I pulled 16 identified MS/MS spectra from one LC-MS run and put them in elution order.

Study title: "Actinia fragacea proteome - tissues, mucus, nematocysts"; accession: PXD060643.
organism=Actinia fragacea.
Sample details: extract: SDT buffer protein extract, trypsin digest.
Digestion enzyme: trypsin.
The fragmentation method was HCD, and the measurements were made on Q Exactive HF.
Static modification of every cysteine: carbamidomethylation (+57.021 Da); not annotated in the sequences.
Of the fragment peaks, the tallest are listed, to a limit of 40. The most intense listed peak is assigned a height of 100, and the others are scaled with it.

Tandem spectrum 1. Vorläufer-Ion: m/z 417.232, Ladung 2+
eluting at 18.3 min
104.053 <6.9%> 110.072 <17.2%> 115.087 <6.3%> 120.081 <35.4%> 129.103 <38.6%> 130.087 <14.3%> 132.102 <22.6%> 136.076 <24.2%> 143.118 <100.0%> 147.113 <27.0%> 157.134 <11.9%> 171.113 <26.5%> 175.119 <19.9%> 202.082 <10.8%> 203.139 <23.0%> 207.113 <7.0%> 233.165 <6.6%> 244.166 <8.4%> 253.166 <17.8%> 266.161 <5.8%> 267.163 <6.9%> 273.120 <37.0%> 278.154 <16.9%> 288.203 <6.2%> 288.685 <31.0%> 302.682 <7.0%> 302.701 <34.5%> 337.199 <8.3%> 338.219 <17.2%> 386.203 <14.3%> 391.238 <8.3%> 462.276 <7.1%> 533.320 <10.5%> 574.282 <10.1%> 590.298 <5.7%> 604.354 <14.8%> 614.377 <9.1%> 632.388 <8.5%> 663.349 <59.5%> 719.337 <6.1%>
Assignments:
y1 +K: 147.11
y2 +M: 278.15
y3 +L: 391.24
y4 +A: 462.28
y6 +SN: 663.35
b2 +AV: 171.11
y1-H2O: 129.10
y1-NH3: 130.09
a2: 143.12
int. SNA: 273.12
int. SNAL: 386.20
imm. M: 104.05
Assignment: AVSNALMK (confidence 99%)
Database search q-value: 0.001
Protein match: N-terminal EF-hand calcium-binding protein 1-like (LOC116296608, A0A6P8I704)

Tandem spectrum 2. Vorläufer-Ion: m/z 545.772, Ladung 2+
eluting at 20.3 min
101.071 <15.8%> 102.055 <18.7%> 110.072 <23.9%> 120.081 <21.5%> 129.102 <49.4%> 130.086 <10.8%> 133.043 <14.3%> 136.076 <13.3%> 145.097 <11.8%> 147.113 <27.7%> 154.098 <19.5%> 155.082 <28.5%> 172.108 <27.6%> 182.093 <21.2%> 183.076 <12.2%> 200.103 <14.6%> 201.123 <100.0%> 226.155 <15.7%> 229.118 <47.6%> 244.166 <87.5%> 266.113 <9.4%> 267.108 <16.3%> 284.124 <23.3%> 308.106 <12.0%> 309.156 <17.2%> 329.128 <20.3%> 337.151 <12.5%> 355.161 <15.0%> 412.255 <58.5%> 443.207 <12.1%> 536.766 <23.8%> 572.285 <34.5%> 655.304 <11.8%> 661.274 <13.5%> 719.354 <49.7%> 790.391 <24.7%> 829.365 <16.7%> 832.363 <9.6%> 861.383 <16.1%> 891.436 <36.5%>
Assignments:
y1 +K: 147.11
y2 +P: 244.17
y4 +PA: 412.26
y5 +C: 572.29
y6 +F: 719.35
y7 +A: 790.39
y8 +T: 891.44
b2 +QA: 200.10
y1-H2O: 129.10
y1-NH3: 130.09
y2-H2O: 226.16
b2-H2O: 182.09
b2-NH3: 183.08
b3-NH3: 284.12
b4-NH3: 355.16
b6-H2O: 661.27
b8-H2O: 829.37
a1: 101.07
a2: 172.11
p-H2O++: 536.77
int. FC: 308.11
int. CPA: 329.13
imm. F: 120.08
imm. C(cam): 133.04
Assignment: QATAFCPAPK (confidence 99%)
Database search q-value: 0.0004

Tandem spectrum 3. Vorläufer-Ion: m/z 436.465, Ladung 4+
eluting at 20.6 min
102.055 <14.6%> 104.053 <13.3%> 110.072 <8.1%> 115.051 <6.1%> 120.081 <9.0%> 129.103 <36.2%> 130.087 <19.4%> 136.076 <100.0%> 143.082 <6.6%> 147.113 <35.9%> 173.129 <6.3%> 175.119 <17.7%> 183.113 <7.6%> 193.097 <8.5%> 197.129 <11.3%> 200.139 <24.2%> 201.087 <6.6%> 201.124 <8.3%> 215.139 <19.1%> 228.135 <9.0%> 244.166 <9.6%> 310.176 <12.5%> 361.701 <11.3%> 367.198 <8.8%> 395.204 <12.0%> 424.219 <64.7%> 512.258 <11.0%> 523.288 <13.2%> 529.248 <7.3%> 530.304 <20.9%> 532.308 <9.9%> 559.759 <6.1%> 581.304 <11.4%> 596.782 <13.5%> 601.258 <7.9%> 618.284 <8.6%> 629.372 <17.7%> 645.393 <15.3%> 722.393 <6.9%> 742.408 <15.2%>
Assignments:
y1 +K: 147.11
y2 +Y: 310.18
y3 +G: 367.20
y4 +G: 424.22
y5 +V: 523.29
b5: 601.26
b10++: 529.25
y1-H2O: 129.10
y1-NH3: 130.09
int. GG: 115.05
int. AA: 143.08
int. KA: 200.14
int. AE: 201.09
imm. E: 102.06
imm. Y: 136.08
Assignment: VDRDDKAAEGYVGGYK (confidence 90%)
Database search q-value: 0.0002
Protein match: Tubulin polymerization-promoting protein family member 2-like (LOC116298759, A0A6P8I5G1)

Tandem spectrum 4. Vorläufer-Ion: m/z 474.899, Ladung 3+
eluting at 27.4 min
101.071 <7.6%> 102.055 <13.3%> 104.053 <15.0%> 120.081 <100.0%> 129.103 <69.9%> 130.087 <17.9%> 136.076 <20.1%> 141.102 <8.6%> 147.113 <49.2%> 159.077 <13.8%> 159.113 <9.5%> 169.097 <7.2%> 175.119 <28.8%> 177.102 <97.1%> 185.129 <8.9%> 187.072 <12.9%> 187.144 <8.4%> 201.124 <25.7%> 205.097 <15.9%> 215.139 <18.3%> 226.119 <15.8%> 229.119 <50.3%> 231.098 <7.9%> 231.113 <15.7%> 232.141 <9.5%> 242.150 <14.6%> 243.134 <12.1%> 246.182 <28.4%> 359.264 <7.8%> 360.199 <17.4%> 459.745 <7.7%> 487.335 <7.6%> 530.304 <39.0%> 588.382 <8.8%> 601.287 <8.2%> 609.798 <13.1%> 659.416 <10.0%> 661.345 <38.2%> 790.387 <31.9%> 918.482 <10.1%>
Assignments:
y1 +R: 175.12
y2 +G: 232.14
y3 +Q: 360.20
y5 +GL: 530.30
y6 +M: 661.35
y7 +E: 790.39
y8 +K: 918.48
y8++: 459.75
y11++ +DAN: 609.80
b2 +GF: 205.10
y11-NH3++: 601.29
a2: 177.10
int. DA-CO: 159.08
int. DA: 187.07
int. LQ: 242.15
imm. Q: 101.07
imm. E: 102.06
imm. M: 104.05
imm. F: 120.08
Assignment: GFDANKEMGLQGR (confidence 99%)
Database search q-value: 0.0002
Protein match: Myotrophin-like (LOC116286781, A0A6P8GY91)

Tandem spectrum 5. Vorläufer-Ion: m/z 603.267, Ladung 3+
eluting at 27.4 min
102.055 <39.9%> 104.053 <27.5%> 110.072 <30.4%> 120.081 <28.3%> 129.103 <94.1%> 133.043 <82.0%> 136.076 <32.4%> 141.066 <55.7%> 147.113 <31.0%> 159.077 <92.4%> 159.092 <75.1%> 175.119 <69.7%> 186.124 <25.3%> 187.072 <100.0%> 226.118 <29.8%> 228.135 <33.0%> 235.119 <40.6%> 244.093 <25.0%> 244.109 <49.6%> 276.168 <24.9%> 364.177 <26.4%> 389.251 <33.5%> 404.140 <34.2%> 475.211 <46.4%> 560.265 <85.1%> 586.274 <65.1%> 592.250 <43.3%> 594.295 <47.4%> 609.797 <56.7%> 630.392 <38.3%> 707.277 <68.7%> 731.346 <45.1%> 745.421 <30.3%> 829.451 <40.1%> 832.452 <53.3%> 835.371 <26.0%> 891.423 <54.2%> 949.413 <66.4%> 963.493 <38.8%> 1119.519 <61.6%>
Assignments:
y1 +R: 175.12
y4 +QCE: 592.25
y5 +D: 707.28
y6 +K: 835.37
y7 +N: 949.41
y7++: 475.21
y9 +GI: 1119.52
y9++: 560.27
y10++ +V: 609.80
y12++ +GW: 731.35
b2 +AD: 187.07
a2: 159.08
int. IN: 228.14
int. DQ: 244.09
int. GW: 244.11
int. CGW: 404.14
imm. E: 102.06
imm. C(cam): 133.04
imm. W: 159.09
Assignment: ADCGWVGINKDQCER (confidence 99%)
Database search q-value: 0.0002
Protein match: Integumentary mucin C.1-like (LOC116298803, A0A6P8IC48)

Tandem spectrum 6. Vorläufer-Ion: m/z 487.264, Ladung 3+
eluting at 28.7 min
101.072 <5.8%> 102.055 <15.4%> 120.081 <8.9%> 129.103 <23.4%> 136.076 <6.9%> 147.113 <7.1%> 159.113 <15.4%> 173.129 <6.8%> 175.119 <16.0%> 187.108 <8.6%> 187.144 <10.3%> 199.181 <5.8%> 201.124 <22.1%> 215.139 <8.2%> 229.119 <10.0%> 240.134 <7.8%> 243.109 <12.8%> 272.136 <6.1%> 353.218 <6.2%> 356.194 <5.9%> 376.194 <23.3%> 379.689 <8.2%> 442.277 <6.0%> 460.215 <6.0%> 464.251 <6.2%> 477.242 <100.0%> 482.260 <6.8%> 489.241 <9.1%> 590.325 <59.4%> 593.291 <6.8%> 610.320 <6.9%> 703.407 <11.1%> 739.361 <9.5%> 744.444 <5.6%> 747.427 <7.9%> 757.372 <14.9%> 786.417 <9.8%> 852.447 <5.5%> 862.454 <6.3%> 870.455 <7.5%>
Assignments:
y1 +R: 175.12
y3 +SN: 376.19
y4 +T: 477.24
y5 +I: 590.33
y6 +L: 703.41
b6: 757.37
b7 +L: 870.46
y2-NH3: 272.14
y4-NH3: 460.22
b2-H2O: 240.13
b3-H2O: 353.22
b4-H2O: 482.26
b5-H2O: 610.32
b6-H2O: 739.36
b7-H2O: 852.45
a1: 102.06
int. IT-CO: 187.14
int. IT: 215.14
imm. Q: 101.07
Assignment: EKLEQELITSNR (confidence 90%)
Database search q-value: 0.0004
Protein match: Rootletin-like isoform X1 (LOC116290534, A0A6P8HCS5)

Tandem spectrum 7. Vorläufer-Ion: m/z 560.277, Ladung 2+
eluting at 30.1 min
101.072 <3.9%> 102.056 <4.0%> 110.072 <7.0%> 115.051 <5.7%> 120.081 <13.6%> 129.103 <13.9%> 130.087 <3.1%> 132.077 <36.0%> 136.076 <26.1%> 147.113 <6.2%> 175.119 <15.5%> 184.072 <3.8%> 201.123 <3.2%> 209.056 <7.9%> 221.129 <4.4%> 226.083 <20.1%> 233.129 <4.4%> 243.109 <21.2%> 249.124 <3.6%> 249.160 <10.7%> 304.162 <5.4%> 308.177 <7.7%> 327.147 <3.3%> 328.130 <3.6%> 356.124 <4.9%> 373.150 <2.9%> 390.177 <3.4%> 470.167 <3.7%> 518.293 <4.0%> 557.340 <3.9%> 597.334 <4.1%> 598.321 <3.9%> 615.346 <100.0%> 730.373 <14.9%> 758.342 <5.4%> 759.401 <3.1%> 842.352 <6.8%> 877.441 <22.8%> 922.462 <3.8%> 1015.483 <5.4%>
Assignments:
y1 +R: 175.12
y2 +E: 304.16
y4 +TI: 518.29
y5 +P: 615.35
y5++: 308.18
y6 +D: 730.37
y7 +F: 877.44
b2 +NQ: 243.11
b3 +F: 390.18
y5-H2O: 597.33
y5-NH3: 598.32
b2-NH3: 226.08
b3-NH3: 373.15
imm. Q: 101.07
imm. E: 102.06
imm. F: 120.08
Assignment: NQFDPTIER (confidence 99%)
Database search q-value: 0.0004
Protein match: Carboxypeptidase B-like (LOC116299718, A0A6P8IEI9)

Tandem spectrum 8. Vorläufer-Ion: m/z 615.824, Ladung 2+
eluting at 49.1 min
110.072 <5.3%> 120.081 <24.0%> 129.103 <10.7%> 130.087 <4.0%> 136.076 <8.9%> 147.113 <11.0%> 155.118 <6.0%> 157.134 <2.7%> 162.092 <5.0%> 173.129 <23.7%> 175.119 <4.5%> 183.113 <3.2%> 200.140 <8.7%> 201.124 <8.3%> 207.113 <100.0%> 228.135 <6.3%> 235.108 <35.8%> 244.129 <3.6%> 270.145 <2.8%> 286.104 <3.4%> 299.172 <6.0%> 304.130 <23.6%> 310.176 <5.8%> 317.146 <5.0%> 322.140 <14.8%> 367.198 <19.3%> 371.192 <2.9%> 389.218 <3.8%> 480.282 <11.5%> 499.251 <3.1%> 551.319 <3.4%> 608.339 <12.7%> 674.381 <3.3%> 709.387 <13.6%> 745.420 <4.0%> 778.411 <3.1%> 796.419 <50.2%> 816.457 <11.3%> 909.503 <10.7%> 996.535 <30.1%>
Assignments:
y1 +K: 147.11
y2 +Y: 310.18
y3 +G: 367.20
y4 +L: 480.28
y5 +A: 551.32
y6 +G: 608.34
y7 +T: 709.39
y8 +S: 796.42
y9 +I: 909.50
y10 +S: 996.54
b2 +SF: 235.11
b3 +S: 322.14
y1-H2O: 129.10
y1-NH3: 130.09
y8-H2O: 778.41
b3-H2O: 304.13
a2: 207.11
int. SI-CO: 173.13
int. SI-H2O: 183.11
int. SI: 201.12
int. GALG: 299.17
int. STGA: 317.15
imm. F: 120.08
imm. Y: 136.08
Assignment: SFSISTGALGYK (confidence 99%)
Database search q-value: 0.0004
Protein match: Uncharacterized protein LOC116300680 isoform X1 (LOC116300680, A0A6P8IFD1)

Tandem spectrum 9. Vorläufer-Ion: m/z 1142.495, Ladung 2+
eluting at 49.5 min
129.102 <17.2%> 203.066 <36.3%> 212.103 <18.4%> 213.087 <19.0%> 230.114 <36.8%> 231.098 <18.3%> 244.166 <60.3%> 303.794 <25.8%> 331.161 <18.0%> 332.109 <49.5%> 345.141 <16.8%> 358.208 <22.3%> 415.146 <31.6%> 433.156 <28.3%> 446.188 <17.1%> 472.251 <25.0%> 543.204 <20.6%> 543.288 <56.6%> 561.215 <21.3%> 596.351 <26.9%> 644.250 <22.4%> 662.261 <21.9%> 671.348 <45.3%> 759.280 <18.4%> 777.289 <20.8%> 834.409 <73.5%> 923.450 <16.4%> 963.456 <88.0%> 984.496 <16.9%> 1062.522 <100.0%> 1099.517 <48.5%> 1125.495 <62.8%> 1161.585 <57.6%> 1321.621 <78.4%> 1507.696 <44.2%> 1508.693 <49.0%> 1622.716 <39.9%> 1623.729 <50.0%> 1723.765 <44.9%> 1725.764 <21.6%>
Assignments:
y2 +PK: 244.17
y3 +N: 358.21
y4 +N: 472.25
y5 +A: 543.29
y6 +Q: 671.35
y7 +Y: 834.41
y8 +E: 963.46
y9 +V: 1062.52
y10 +V: 1161.59
y11 +C: 1321.62
y12 +W: 1507.70
y13 +D: 1622.72
y14 +T: 1723.77
b2 +SD: 203.07
b3 +E: 332.11
b4 +T: 433.16
b5 +Q: 561.22
b6 +T: 662.26
b7 +D: 777.29
y1-H2O: 129.10
b4-H2O: 415.15
b5-H2O: 543.20
b6-H2O: 644.25
b7-H2O: 759.28
int. NP: 212.10
int. ET-H2O: 213.09
int. TQ: 230.11
int. ET: 231.10
int. TQT: 331.16
int. QTD: 345.14
int. WCV: 446.19
y12 iso1: 1508.69
y13 iso1: 1623.73
Assignment: SDETQTDWCVVEYQANNPK (confidence 99%)
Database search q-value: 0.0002
Protein match: Coactosin-like protein (LOC116291949, A0A6P8HQV9)

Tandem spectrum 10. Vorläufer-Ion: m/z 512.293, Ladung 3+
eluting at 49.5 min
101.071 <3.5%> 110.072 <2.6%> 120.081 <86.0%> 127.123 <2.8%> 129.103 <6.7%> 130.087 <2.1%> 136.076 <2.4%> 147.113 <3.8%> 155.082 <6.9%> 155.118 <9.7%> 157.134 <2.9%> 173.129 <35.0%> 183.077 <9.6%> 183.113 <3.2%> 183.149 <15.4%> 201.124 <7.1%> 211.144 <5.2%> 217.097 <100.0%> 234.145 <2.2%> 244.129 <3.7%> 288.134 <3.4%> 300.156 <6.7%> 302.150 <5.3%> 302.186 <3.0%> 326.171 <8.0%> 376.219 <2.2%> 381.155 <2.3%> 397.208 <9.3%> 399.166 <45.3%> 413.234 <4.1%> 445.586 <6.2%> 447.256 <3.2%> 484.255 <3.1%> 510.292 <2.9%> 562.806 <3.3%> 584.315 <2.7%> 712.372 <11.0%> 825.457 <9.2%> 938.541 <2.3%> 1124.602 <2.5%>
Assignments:
y1 +K: 147.11
y2 +S: 234.15
y4 +AA: 376.22
y5 +A: 447.26
y6 +H: 584.32
y8 +GA: 712.37
y9 +L: 825.46
y9++: 413.23
y10 +I: 938.54
y12 +DA: 1124.60
y12++: 562.81
y14+++ +PL: 445.59
b2 +TV: 201.12
y1-H2O: 129.10
y1-NH3: 130.09
b2-H2O: 183.11
a2: 173.13
int. LDA: 300.16
int. PLD: 326.17
int. PLDA: 397.21
int. PLDAI: 510.29
imm. H: 110.07
Assignment: TVPLDAILGAHAAASK (confidence 99%)
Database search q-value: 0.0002
Protein match: Centrosome-associated protein CEP250-like (LOC116292767, A0A6P8HHX7)

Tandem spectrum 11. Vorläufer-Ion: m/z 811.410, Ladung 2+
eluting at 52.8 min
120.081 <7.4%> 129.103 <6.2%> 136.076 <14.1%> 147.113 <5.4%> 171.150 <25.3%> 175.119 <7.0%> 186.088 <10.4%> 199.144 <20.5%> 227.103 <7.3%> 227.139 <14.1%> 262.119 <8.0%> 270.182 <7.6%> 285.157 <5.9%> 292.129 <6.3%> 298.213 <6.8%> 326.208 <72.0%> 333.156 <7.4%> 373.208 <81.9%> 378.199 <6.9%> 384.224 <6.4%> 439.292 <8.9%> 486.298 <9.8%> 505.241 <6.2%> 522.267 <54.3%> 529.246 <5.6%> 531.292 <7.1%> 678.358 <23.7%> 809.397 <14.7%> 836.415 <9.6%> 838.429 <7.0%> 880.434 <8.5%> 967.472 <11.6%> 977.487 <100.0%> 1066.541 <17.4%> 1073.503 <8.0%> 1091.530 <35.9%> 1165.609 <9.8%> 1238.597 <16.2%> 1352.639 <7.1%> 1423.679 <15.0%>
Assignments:
y1 +R: 175.12
y4 +PSY: 522.27
y6 +GV: 678.36
y7 +M: 809.40
y8 +A: 880.43
y9 +P: 977.49
y10 +N: 1091.53
y11 +F: 1238.60
y12 +N: 1352.64
y13 +A: 1423.68
b2 +VV: 199.14
b3 +A: 270.18
b4 +N: 384.22
b5 +F: 531.29
y4-NH3: 505.24
a2: 171.15
int. AN: 186.09
int. NF: 262.12
int. VAN: 285.16
int. ANF: 333.16
imm. F: 120.08
imm. Y: 136.08
Assignment: VVANFNPAMGVPSYR (confidence 99%)
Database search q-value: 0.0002
Protein match: Uncharacterized protein LOC116305672 (LOC116305672, A0A6P8IWP5)

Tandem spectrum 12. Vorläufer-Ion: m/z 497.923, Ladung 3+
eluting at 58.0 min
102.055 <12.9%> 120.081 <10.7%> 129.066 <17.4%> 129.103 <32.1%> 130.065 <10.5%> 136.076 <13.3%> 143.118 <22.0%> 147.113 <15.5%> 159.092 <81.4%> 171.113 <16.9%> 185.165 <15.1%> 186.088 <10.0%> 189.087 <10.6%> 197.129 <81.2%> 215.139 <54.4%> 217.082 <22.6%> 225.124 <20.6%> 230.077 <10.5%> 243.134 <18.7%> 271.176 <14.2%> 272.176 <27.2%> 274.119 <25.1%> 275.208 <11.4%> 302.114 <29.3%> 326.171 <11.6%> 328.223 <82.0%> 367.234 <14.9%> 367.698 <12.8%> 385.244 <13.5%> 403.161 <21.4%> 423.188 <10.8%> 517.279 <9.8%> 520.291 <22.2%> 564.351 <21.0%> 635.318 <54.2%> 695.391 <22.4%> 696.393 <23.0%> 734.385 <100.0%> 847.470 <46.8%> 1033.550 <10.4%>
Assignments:
y1 +K: 147.11
y2 +K: 275.21
y4 +NM: 520.29
y5 +D: 635.32
y6 +V: 734.39
y6++: 367.70
y7 +I: 847.47
y8 +W: 1033.55
y8++: 517.28
b2 +EL: 243.13
y1-H2O: 129.10
b2-H2O: 225.12
b3-H2O: 326.17
a1: 102.06
a2: 215.14
int. TD-CO: 189.09
int. TD: 217.08
int. DN: 230.08
int. DW-CO: 274.12
int. DW: 302.11
int. TDW: 403.16
imm. W: 159.09
Assignment: ELTDWIVDNMKK (confidence 99%)
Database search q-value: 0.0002
Protein match: Reticulocalbin-3 (LOC116295890, A0A6P8HTJ0)

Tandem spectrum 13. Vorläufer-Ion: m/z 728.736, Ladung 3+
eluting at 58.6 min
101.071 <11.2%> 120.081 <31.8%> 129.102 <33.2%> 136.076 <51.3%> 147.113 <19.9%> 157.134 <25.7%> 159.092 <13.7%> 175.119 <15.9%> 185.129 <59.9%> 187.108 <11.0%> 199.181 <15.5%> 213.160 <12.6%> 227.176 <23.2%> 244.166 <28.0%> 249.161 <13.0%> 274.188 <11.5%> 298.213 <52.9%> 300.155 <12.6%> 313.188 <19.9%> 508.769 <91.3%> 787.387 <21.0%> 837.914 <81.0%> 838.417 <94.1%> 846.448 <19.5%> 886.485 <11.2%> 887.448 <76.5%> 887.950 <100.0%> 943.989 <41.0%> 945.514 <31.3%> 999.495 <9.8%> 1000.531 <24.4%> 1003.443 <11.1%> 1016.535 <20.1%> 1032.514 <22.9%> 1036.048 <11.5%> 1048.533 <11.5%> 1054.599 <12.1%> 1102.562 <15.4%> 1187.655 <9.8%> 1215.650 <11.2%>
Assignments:
y1 +R: 175.12
y8: 1016.54
y8++: 508.77
y13++: 787.39
y14++ +T: 837.91
y15++ +V: 887.45
y16++ +L: 943.99
y17++ +L: 1000.53
y18++ +A: 1036.05
b2 +LA: 185.13
b3 +L: 298.21
y8-NH3: 999.50
a2: 157.13
int. LL-CO: 199.18
int. LV: 213.16
int. LL: 227.18
imm. Q: 101.07
y14++ iso1: 838.42
y15++ iso1: 887.95
Assignment: LALLVTNQVTDPMREQLSR (confidence 90%)
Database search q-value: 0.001
Protein match: glycogenin glucosyltransferase (LOC116291870, A0A6P8HJB6)

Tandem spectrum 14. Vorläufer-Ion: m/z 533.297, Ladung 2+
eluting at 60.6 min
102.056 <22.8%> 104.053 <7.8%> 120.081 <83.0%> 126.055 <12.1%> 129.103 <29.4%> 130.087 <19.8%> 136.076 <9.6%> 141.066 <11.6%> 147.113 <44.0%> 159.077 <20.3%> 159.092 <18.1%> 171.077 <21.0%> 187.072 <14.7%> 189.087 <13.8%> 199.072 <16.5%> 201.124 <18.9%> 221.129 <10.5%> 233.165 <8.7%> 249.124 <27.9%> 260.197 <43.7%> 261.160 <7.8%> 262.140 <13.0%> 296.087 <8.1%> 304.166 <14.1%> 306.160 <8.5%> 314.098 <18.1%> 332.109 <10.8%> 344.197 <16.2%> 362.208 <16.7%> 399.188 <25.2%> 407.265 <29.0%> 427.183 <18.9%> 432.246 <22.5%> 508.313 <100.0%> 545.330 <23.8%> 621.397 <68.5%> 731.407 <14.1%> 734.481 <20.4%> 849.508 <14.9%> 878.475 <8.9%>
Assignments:
y1 +K: 147.11
y2 +L: 260.20
y3 +F: 407.27
y4 +T: 508.31
y5 +I: 621.40
y6 +L: 734.48
y7 +D: 849.51
b3 +ESD: 332.11
y1-H2O: 129.10
y1-NH3: 130.09
b2-H2O: 199.07
b3-H2O: 314.10
b4-H2O: 427.18
a1: 102.06
a2: 189.09
int. TF-CO: 221.13
int. FL-CO: 233.17
int. TF: 249.12
int. FL: 261.16
int. ITF-H2O: 344.20
int. ITF: 362.21
imm. F: 120.08
Assignment: ESDLITFLK (confidence 99%)
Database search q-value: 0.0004
Protein match: Uncharacterized protein LOC116307851 (LOC116307851, A0A6P8J899)

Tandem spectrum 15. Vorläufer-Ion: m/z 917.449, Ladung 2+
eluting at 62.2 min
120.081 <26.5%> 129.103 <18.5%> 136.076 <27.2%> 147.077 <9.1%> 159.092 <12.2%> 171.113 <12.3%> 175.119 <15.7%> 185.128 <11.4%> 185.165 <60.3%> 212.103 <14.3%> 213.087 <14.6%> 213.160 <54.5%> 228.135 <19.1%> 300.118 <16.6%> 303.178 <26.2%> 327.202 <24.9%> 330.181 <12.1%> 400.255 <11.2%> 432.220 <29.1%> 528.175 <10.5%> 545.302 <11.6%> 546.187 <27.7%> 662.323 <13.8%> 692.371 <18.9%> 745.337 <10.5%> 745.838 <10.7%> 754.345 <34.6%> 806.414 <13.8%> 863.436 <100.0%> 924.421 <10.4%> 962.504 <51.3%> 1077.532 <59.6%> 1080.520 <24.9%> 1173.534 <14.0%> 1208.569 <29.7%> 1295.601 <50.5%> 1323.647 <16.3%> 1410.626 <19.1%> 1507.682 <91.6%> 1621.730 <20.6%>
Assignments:
y1 +R: 175.12
y2 +Q: 303.18
y3 +E: 432.22
y4 +I: 545.30
y5 +F: 692.37
y6 +N: 806.41
y7 +G: 863.44
y8 +V: 962.50
y9 +D: 1077.53
y10 +M: 1208.57
y11 +S: 1295.60
y12 +D: 1410.63
y13 +P: 1507.68
y13++: 754.35
y14 +N: 1621.73
b2 +VI: 213.16
b3 +N: 327.20
y13-H2O++: 745.34
y13-NH3++: 745.84
a2: 185.17
int. NP: 212.10
int. PD: 213.09
int. IN: 228.14
int. PDS: 300.12
int. PDSMD: 546.19
imm. F: 120.08
Assignment: VINPDSMDVGNFIEQR (confidence 99%)
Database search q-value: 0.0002
Protein match: Protocadherin-like protein (LOC116305706, A0A6P8J133)

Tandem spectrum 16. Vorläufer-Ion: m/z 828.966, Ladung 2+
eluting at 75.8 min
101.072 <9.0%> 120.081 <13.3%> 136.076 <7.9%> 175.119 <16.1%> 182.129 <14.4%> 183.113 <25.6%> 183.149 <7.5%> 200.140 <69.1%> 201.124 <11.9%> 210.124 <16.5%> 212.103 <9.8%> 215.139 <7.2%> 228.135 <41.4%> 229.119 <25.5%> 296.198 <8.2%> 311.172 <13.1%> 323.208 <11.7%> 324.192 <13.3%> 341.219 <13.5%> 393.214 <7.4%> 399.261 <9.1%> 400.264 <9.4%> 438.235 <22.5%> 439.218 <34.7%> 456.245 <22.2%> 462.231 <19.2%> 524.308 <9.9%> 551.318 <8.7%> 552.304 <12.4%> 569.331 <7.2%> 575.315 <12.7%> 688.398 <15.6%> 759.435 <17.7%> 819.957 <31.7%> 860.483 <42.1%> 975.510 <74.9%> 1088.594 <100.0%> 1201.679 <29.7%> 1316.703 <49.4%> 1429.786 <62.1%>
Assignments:
y1 +R: 175.12
y4 +SAE: 462.23
y5 +L: 575.32
y6 +L: 688.40
y7 +A: 759.44
y8 +T: 860.48
y9 +D: 975.51
y10 +L: 1088.59
y11 +I: 1201.68
y12 +D: 1316.70
y13 +L: 1429.79
b2 +QV: 228.14
b3 +L: 341.22
b4 +D: 456.25
b5 +I: 569.33
b2-H2O: 210.12
b3-H2O: 323.21
b3-NH3: 324.19
b4-H2O: 438.24
b4-NH3: 439.22
b5-H2O: 551.32
b5-NH3: 552.30
a1: 101.07
a2: 200.14
p-H2O++: 819.96
int. LS-H2O: 183.11
int. LS: 201.12
int. LD: 229.12
int. TALL: 399.26
Assignment: QVLDILDTALLSAER (confidence 99%)
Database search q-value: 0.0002
Protein match: Uncharacterized protein LOC116293368 (LOC116293368, A0A6P8HNP7)